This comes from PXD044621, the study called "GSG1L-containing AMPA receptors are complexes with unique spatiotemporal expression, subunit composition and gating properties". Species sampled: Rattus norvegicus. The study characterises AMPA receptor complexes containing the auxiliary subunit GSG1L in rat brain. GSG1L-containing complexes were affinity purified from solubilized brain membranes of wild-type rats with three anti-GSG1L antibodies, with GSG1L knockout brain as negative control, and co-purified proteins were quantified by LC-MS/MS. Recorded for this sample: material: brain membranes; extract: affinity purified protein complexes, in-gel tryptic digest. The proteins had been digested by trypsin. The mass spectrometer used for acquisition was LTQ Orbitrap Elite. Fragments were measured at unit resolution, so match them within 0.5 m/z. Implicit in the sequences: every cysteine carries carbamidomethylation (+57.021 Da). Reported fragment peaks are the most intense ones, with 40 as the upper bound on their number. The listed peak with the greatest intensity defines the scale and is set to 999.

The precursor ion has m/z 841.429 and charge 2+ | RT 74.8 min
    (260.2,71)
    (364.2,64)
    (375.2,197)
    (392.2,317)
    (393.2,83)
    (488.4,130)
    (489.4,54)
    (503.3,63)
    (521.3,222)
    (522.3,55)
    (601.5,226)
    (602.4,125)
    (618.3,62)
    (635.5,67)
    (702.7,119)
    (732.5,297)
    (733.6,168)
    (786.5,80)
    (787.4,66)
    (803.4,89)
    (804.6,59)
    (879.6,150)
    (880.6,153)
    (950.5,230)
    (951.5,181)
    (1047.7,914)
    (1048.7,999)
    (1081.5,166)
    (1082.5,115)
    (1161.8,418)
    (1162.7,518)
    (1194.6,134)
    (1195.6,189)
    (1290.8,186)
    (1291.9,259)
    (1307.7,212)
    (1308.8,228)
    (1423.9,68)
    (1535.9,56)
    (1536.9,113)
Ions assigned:
* 260.2 = y2
* 375.2 = y3
* 488.4 = y4
* 601.5 = y5
* 732.5 = y6
* 879.6 = y7
* 1047.7 = y9
* 1161.8 = y10
* 1290.8 = y11
* 702.7 = y12++
* 392.2 = b3
* 521.3 = b4
* 635.5 = b5
* 803.4 = b7
* 1081.5 = b9
* 1194.6 = b10
* 1307.7 = b11
* 1535.9 = b13
* 503.3 = b4-H2O
* 618.3 = b5-NH3
* 786.5 = b7-NH3
* 364.2 = a3
* 950.5 = b8 or y8
* 393.2 = b3 iso1
* 489.4 = y4 iso1
* 522.3 = b4 iso1
* 733.6 = y6 iso1
* 804.6 = b7 iso1
* 1082.5 = b9 iso1
Possible peptides:
* [+27.9949]-SYLENPAFMLLDLK, probability 0.55
* S[+27.9949]YLENPAFMLLDLK, probability 0.30
Positional isomers that this scan does not fully resolve.
Source protein: Dihydrolipoamide acetyltransferase component of pyruvate dehydrogenase complex (Dbt, F7EMY8) | Location: 469-482 | Organism: Rattus norvegicus | Measured neutral mass: 1680.843 Da